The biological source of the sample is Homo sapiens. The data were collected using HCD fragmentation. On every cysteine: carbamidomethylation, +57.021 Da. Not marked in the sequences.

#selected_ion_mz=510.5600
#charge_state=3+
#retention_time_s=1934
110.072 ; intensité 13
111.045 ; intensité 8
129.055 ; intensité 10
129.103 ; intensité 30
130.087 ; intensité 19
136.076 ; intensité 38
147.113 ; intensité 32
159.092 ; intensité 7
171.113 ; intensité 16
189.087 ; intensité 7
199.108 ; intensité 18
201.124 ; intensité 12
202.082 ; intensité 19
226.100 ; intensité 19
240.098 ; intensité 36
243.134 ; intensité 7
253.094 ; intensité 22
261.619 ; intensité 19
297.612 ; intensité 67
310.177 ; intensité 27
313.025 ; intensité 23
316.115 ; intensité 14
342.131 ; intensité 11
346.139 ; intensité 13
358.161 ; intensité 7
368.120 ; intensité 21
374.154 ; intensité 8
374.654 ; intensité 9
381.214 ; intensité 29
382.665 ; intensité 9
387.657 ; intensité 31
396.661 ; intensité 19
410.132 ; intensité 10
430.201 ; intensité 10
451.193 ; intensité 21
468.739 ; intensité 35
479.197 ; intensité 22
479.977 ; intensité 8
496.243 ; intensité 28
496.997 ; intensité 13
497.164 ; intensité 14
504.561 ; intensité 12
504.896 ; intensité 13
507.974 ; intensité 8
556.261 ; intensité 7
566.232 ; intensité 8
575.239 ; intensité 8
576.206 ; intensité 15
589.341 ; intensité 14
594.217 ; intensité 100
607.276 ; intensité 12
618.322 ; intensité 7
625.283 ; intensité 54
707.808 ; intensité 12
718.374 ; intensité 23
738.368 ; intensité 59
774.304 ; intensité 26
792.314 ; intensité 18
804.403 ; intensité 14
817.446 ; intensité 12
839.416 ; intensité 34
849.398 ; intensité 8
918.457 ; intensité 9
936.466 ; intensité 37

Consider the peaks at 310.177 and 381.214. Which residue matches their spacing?
The interval measures 71.037 and matches alanine (A), residue mass 71.037.

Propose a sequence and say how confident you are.
PEDHDPTIEDAYK [90%]

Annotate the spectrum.
110.072 (H immonium), 129.103 (y1-H2O+), 130.087 (y1-NH3+), 136.076 (Y immonium), 147.113 (y1+), 199.108 (a2+), 240.098 (b4++), 243.134 (int. IE), 253.094 (int. DH), 297.612 (b5++), 310.177 (y2+), 316.115 (int. EDA), 342.131 (b3+), 346.139 (b6++), 358.161 (int. IED), 368.120 (int. DHD), 381.214 (y3+), 387.657 (b7-H2O++), 396.661 (b7++), 451.193 (int. HDPT), 468.739 (y8++), 496.243 (y4+), 497.164 (int. EDHD), 504.561 (precursor-H2O+++), 504.896 (precursor-H2O+++ M+1), 556.261 (int. PTIED), 566.232 (b10-H2O++), 575.239 (b10++), 576.206 (b5-H2O+), 594.217 (b5+), 607.276 (y5-H2O+), 625.283 (y5+), 707.808 (y12-H2O++), 738.368 (y6+), 774.304 (b7-H2O+), 792.314 (b7+), 839.416 (y7+), 918.457 (y8-H2O+), 936.466 (y8+)

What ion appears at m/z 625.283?
m/z 625.283 represents y5+, namely the last 5 residues (EDAYK), charge 1+.

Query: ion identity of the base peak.
For m/z 594.217, the assignment is b5+: the first 5 residues (PEDHD), charge 1+.

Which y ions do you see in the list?
y1, y2, y3, y4, y5, y6, y7 and y8.

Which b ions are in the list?
b3, b4, b5, b6, b7 and b10.